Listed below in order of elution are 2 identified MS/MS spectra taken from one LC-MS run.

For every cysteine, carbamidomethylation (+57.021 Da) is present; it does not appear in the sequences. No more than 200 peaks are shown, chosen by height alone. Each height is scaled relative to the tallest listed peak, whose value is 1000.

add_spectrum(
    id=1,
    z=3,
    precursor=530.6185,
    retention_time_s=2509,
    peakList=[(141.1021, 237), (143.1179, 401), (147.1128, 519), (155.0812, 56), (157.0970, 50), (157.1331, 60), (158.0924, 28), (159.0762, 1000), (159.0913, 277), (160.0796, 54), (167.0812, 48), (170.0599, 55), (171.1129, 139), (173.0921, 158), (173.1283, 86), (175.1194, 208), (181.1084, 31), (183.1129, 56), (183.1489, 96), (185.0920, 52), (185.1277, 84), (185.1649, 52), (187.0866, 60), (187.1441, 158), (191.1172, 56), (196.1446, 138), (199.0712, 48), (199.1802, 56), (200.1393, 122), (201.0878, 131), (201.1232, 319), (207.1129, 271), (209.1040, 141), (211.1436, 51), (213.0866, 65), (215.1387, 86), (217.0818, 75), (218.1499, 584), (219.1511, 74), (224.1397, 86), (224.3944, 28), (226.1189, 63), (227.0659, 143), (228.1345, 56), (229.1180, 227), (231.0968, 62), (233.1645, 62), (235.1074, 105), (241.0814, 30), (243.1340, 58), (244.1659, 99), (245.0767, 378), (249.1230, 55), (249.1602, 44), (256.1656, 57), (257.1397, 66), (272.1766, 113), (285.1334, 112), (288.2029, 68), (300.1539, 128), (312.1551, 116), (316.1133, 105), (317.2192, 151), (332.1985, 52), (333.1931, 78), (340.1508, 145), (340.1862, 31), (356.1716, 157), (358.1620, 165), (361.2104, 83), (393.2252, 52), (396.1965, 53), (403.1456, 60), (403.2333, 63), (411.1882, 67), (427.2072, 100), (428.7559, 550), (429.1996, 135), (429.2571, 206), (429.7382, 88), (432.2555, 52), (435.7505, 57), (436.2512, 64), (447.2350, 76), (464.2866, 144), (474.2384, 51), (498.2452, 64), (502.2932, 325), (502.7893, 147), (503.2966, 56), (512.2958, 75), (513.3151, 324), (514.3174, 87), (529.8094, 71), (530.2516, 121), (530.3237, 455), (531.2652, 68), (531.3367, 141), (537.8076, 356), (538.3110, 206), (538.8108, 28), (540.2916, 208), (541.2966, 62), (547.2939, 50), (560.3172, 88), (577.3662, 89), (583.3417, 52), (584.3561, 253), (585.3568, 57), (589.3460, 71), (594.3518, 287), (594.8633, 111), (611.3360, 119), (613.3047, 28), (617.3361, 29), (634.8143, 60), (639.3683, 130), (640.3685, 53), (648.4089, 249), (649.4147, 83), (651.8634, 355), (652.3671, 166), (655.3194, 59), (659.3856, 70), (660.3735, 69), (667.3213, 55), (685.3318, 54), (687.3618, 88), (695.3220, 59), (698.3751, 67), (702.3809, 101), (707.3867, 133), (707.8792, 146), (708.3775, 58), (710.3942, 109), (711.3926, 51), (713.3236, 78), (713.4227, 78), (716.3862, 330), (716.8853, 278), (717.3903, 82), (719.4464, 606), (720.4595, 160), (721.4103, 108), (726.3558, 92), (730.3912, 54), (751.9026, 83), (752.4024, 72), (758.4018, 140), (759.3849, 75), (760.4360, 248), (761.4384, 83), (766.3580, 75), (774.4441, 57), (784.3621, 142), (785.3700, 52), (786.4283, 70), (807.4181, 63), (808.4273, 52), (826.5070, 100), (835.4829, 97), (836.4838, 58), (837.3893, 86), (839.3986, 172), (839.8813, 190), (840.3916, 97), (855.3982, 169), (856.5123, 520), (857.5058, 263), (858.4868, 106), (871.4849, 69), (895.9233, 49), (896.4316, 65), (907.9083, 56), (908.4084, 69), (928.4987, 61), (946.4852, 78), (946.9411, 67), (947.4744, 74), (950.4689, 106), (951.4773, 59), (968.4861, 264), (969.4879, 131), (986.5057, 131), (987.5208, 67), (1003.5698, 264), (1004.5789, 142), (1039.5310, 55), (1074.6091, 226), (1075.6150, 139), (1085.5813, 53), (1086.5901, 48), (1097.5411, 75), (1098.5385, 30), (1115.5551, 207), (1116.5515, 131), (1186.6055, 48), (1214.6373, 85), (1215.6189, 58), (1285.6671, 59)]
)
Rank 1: SAEDIAFHAALFVAK (confidence 0.99)
Backbone bonds with an ion: 14 of 14; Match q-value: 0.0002; Species: Arabidopsis thaliana; Order not shown by the fragments: none
Fragment annotation:
internal-VA-CO 143.1179
y1 147.1128
internal-IA-CO 157.1331
b2 159.0762
b2 M+1 160.0796
internal-VA 171.1129
internal-AE-CO 173.0921
internal-HA-CO 181.1084
internal-IA 185.1277
y2-H2O 200.1393
internal-AE 201.0878
y2-NH3 201.1232
internal-HA 209.1040
internal-ED-CO 217.0818
y2 218.1499
y2 M+1 219.1511
internal-ED-H2O 227.0659
internal-DI 229.1180
internal-ED 245.0767
internal-AAL 256.1656
internal-FH-CO 257.1397
internal-FH 285.1334
internal-DIA 300.1539
internal-AED 316.1133
y3 317.2192
internal-IAF 332.1985
internal-EDI-H2O 340.1508
internal-AFH 356.1716
internal-EDI 358.1620
internal-HAAL 393.2252
b4 403.1456
internal-AALF 403.2333
internal-AFHA 427.2072
y8++ 428.7559
internal-AEDI 429.1996
y8++ M+1 429.2571
y4 464.2866
y9++ 502.2932
y10++ 537.8076
y10++ M+1 538.3110
y10++ M+2 538.8108
y5 577.3662
y11++ 594.3518
y6 648.4089
y6 M+1 649.4147
y12++ 651.8634
y12++ M+1 652.3671
y13-H2O++ 707.3867
y13-NH3++ 707.8792
y13-NH3++ M+1 708.3775
y13++ 716.3862
y13++ M+1 716.8853
y13++ M+2 717.3903
y7 719.4464
y14++ 751.9026
y14++ M+1 752.4024
y8 856.5123
y9 1003.5698
y9 M+1 1004.5789
y10 1074.6091
y10 M+1 1075.6150

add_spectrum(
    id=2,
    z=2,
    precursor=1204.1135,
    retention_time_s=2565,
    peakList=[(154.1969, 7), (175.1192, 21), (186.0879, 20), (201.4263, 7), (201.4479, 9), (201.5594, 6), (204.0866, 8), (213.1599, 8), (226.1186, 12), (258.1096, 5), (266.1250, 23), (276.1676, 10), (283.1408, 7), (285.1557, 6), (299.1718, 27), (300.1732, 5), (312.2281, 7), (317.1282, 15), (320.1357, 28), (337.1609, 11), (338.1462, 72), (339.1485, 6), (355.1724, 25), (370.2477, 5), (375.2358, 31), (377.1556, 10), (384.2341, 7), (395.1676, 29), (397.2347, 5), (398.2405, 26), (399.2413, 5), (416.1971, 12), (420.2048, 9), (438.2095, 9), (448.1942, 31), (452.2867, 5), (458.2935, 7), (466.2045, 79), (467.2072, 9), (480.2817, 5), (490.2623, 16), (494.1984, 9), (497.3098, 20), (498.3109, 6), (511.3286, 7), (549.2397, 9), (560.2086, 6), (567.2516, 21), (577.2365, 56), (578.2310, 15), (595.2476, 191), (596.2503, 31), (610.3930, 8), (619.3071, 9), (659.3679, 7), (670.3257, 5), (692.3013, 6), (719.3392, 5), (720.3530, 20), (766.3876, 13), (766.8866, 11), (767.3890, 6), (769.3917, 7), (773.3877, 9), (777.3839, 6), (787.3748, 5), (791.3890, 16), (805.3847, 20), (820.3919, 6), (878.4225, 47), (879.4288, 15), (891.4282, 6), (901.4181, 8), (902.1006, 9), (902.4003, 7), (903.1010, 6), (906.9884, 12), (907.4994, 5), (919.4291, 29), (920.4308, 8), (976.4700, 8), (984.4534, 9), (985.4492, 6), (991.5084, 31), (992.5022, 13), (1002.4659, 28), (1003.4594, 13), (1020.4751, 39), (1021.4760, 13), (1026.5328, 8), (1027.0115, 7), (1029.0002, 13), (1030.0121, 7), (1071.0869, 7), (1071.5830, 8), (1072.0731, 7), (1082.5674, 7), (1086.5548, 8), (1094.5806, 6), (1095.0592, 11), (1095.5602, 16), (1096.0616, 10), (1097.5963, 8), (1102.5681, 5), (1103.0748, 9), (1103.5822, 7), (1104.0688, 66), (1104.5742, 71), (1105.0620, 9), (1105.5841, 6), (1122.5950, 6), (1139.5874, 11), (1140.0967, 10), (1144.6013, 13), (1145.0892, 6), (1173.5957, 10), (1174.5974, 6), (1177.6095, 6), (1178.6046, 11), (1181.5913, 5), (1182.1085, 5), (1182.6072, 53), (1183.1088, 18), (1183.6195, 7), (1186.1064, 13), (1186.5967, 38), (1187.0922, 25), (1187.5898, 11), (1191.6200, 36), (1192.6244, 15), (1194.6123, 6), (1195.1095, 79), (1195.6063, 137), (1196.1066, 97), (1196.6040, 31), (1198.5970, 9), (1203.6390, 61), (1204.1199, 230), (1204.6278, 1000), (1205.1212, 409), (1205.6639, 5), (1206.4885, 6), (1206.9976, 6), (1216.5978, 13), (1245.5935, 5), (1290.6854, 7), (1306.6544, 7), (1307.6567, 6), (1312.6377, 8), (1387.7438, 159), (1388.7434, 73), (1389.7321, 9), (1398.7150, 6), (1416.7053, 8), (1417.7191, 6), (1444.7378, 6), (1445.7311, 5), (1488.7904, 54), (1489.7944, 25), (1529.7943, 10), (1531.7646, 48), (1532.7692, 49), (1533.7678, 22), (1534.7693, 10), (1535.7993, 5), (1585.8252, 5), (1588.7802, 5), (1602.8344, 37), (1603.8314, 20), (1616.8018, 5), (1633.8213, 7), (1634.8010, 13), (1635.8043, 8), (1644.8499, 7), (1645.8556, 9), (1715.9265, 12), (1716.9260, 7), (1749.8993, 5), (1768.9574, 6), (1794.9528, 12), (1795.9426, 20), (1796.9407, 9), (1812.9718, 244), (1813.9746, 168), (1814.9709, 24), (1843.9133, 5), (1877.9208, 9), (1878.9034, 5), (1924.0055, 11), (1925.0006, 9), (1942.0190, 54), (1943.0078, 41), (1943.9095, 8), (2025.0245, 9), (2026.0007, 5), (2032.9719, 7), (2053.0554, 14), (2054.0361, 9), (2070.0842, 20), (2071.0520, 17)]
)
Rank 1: EAHQEPLNTPVSLLSATEDVTR (confidence 0.99)
Backbone bonds with an ion: 20 of 21; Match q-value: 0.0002; Order not shown by the fragments: S12-L13
Fragment annotation:
y1 175.1192
internal-QE 258.1096
internal-HQ 266.1250
y2 276.1676
b3-H2O 320.1357
internal-AHQ 337.1609
b3 338.1462
b3 M+1 339.1485
y3 375.2358
internal-HQE-H2O 377.1556
internal-HQE 395.1676
a4 438.2095
b4-H2O 448.1942
b4 466.2045
b4 M+1 467.2072
y4 490.2623
a5 567.2516
b5-H2O 577.2365
b5 595.2476
b5 M+1 596.2503
y5 619.3071
b6 692.3013
y6 720.3530
b7-H2O 787.3748
y7 791.3890
b7 805.3847
y8 878.4225
y8 M+1 879.4288
a8 891.4282
b8-H2O 901.4181
b8-NH3 902.4003
y17++ 906.9884
b8 919.4291
b8 M+1 920.4308
y9 991.5084
b9-H2O 1002.4659
b9 1020.4751
b9 M+1 1021.4760
y19-H2O++ 1026.5328
y20-H2O++ 1095.0592
y20-NH3++ 1095.5602
y20-NH3++ M+1 1096.0616
y20++ 1104.0688
y20++ M+1 1104.5742
y21++ 1139.5874
y21++ M+1 1140.0967
y11 1191.6200
y11 M+1 1192.6244
parent-H2O++ 1195.1095
parent-NH3++ 1195.6063
parent-NH3++ M+1 1196.1066
parent-NH3++ M+2 1196.6040
b11-H2O 1198.5970
b11 1216.5978
y12 1290.6854
y13 1387.7438
y13 M+1 1388.7434
b13-H2O 1398.7150
b13 1416.7053
b13 M+1 1417.7191
y14 1488.7904
y14 M+1 1489.7944
b14 1529.7943
y15 1602.8344
y15 M+1 1603.8314
y16 1715.9265
y16 M+1 1716.9260
y17-H2O 1794.9528
y17-NH3 1795.9426
y17-NH3 M+1 1796.9407
y17 1812.9718
y17 M+1 1813.9746
y17 M+2 1814.9709
y18-H2O 1924.0055
y18-H2O M+1 1925.0006
y18 1942.0190
y18 M+1 1943.0078
b19 2032.9719
y19-NH3 2053.0554
y19 2070.0842

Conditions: Taxonomy: Arabidopsis thaliana. The study follows total protein levels in Arabidopsis seeds at five physiological stages of germination: dry seed and 6, 26, 48 and 72 hours after imbibition, each in three biological replicates. The proteome was compared with total and polysome-associated mRNA from the same extracts to test whether changes in polysome association precede changes in protein abundance. Freeze-dried seeds extracted in Tris/sucrose/KCl/MgCl2 buffer with cycloheximide and chloramphenicol; chloroform/methanol precipitation; tryptic digest; Oasis HLB SPE cleanup; nanoAcquity 2-D UPLC coupled to Q Exactive HF. The sample: strain: Columbia-0; material: germinating seeds; genotype: wild type; extract: total protein, chloroform/methanol precipitation, tryptic digest. The peptides result from digestion with trypsin. Instrument: Q Exactive HF (fragmentation by HCD).